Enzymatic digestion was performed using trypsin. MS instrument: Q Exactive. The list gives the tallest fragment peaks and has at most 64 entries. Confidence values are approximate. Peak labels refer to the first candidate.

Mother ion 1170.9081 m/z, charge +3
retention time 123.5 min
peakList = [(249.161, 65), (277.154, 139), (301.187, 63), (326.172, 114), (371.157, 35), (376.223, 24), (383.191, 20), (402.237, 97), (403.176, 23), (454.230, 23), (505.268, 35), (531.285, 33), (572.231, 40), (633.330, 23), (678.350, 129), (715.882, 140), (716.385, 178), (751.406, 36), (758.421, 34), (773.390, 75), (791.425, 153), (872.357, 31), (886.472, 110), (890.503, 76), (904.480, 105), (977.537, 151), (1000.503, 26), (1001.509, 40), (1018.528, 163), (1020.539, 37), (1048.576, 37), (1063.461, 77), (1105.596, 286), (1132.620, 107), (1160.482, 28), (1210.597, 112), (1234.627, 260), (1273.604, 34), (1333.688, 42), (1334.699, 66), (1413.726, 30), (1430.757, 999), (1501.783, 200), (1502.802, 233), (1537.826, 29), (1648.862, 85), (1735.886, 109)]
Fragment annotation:
y3 301.187
y4 402.237
y5 531.285
y6 678.350
y7 791.425
y8 890.503
y9 977.537
y10 1048.576
y11 1105.596
y12 1234.627
y13 1333.688
y14 1430.757
y14^2 715.882
y15 1501.783
y15^2 751.406
y16 1648.862
y17 1735.886
b2 277.154
b3 376.223
b4 505.268
b5 633.330
b8 904.480
b9 1018.528
y14-17 1413.726
b7-18 773.390
b8-18 886.472
b9-18 1000.503
b9-17 1001.509
a2 249.161
int. PVE 326.172
int. PSAD 371.157
int. PVEG 383.191
int. PVEGA 454.230
int. PSADSN 572.231
y14^2 iso1 716.385
y13 iso1 1334.699
Top candidate: YIVEQGTINPSADSNWSFAPVEGASVIFETGPK, probability 99%
Mods: none; Elemental formula: C159H236N38O52; Precursor error: +1.0 ppm; Explained intensity: 85%; Cleavages seen: 21 of 32; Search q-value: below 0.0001; Order taken from the database: Y1-I2, G6-I8, P10-W16, G31-K33